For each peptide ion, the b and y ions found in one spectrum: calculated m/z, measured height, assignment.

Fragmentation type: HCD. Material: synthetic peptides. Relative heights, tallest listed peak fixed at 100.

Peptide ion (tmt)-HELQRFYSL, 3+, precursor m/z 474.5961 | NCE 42
<peaks>
110.071 10 imm. H
132.102 50 y1
184.118 23 b1^2
219.134 21 y2
248.639 20 b2^2
305.182 8 b3^2
367.229 97 b1
369.211 10 b4^2
447.261 100 b5^2
496.272 78 b2
520.796 15 b6^2
602.327 6 b7^2
609.356 27 b3
645.843 1 b8^2
685.367 6 y5
737.414 16 b4
813.425 12 y6
926.509 3 y7
</peaks>

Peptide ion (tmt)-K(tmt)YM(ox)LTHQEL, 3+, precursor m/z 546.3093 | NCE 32
<peaks>
132.102 14 y1
261.145 3 y2
294.218 3 b1^2
375.749 2 b2^2
389.203 9 y3
449.267 6 b3^2
505.809 10 b4^2
526.262 5 y4
556.333 47 b5^2
624.862 100 b6^2
688.892 10 b7^2
740.394 3 y6
753.413 2 b8^2
1111.659 2 b5
</peaks>

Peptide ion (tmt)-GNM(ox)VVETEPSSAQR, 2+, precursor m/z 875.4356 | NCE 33
<peaks>
175.119 6 y1
287.192 2 b1
401.235 3 b2
461.247 1 y4
548.279 2 y5
645.331 14 y6
647.338 3 b4
746.407 2 b5
774.374 1 y7
875.422 100 y8
976.497 1 b7
1004.464 3 y9
1103.533 3 y10
1105.540 3 b8
1202.601 1 y11
</peaks>

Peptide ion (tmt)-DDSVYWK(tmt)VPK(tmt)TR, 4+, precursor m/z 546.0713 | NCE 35
<peaks>
175.119 67 y1
345.197 27 b1
365.742 29 y4^2
415.276 5 y5^2
458.299 8 y7^3
460.224 68 b2
512.654 28 y8^3
547.256 62 b3
574.687 100 y10^3
593.905 18 y6^2
613.029 38 y11^3
636.040 17 b10^3
646.325 73 b4
669.722 61 b11^3
676.866 82 b7^2
686.945 36 y7^2
726.400 28 b8^2
730.477 38 y4
768.477 31 y8^2
809.388 38 b5
829.546 9 y5
995.467 7 b6
</peaks>

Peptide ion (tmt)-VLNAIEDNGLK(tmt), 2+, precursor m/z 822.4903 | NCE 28
<peaks>
329.239 100 b1
376.276 64 y1
442.323 60 b2
489.360 10 y2
546.381 22 y3
556.366 39 b3
627.403 42 b4
658.375 3 y10^2
660.424 96 y4
740.487 38 b5
775.451 29 y5
869.529 20 b6
904.494 33 y6
984.556 48 b7
1017.578 19 y7
1088.615 16 y8
1098.599 6 b8
1202.658 22 y9
1268.705 13 b10
1315.742 28 y10
</peaks>

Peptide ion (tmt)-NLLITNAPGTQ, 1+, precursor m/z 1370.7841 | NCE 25
<peaks>
344.213 2 b1
402.198 10 y4
457.297 6 b2
473.235 2 y5
570.381 18 b3
683.465 36 b4
688.326 1 y7
784.513 17 b5
801.410 1 y8
898.556 28 b6
969.593 100 b7
1066.646 1 b8
1123.667 2 b9
1224.715 10 b10
</peaks>

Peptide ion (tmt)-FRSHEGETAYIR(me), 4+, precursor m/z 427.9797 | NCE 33
<peaks>
189.135 38 y1
233.145 8 y3^2
253.148 1 b4^3
267.173 1 b2^2
296.163 5 b5^3
302.219 59 y2
310.690 1 b3^2
315.170 15 b6^3
358.184 9 b7^3
379.219 23 b4^2
391.867 8 b8^3
443.740 18 b5^2
465.282 100 y3
472.251 35 b6^2
536.319 34 y4
536.772 97 b7^2
587.296 36 b8^2
622.815 13 b9^2
637.367 9 y5
</peaks>

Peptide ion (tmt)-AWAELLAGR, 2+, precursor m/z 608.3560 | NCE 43
<peaks>
175.119 43 y1
232.140 11 y2
301.207 50 b1
303.178 12 y3
416.262 10 y4
487.287 26 b2
529.346 35 y5
558.324 30 b3
658.388 9 y6
687.366 100 b4
729.425 22 y7
800.450 58 b5
913.534 13 b6
915.505 24 y8
984.572 3 b7
</peaks>

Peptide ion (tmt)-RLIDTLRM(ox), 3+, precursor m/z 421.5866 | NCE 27
<peaks>
166.053 9 y1
193.639 6 b1^2
322.154 3 y2
364.237 100 b4^2
414.761 12 b5^2
435.238 6 y3
471.303 16 b6^2
536.286 28 y4
549.353 6 b7^2
651.313 12 y5
</peaks>

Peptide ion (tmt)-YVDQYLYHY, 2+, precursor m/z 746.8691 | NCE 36
<peaks>
319.140 41 y2
393.234 16 b1
482.203 5 y3
492.302 12 b2
607.329 56 b3
735.387 91 b4
898.451 100 b5
1011.535 51 b6
1174.598 13 b7
</peaks>

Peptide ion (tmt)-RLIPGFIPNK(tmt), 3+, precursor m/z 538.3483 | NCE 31
<peaks>
294.189 51 y3^2
306.723 2 b3^2
350.731 3 y4^2
376.276 9 y1
383.760 4 b5^2
457.295 42 b6^2
490.319 15 y2
513.837 53 b7^2
562.363 2 b8^2
587.371 100 y3
612.439 3 b3
700.456 3 y4
766.514 4 b5
913.582 29 b6
1001.598 1 y7
1026.666 15 b7
</peaks>

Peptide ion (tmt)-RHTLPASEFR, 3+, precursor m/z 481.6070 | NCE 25
<peaks>
175.119 11 y1
193.639 1 b1^2
262.169 2 b2^2
305.153 3 y5^2
312.693 3 b3^2
322.187 64 y2
353.680 19 y6^2
369.235 23 b4^2
386.271 3 b1
417.761 2 b5^2
451.230 1 y3
453.280 5 b6^2
496.796 5 b7^2
529.275 3 y9^2
538.262 4 y4
561.317 100 b8^2
609.299 6 y5
634.851 11 b9^2
706.352 37 y6
737.462 6 b4
819.436 3 y7
920.484 2 y8
1057.542 1 y9
</peaks>